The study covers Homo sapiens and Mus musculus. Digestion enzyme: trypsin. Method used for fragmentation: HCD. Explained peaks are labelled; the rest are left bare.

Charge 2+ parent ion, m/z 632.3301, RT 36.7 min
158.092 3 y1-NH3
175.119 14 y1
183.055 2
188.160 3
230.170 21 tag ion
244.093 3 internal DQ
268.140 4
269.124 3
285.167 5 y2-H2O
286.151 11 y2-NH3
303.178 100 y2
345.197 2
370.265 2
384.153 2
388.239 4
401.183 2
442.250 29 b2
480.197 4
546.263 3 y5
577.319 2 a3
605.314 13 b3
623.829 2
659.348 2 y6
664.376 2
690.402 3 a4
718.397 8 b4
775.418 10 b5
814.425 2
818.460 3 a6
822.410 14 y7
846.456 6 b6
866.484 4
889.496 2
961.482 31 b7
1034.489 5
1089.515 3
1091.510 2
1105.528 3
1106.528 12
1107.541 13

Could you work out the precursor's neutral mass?
The expression (m/z − 1.00728) × 2 evaluates to 1262.646 Da.

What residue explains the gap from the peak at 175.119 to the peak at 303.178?
The spacing of 128.059 matches glutamine (Q), whose residue mass is 128.059.

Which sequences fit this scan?
* [TMT6plex]-PDYLGADQR, probability 99%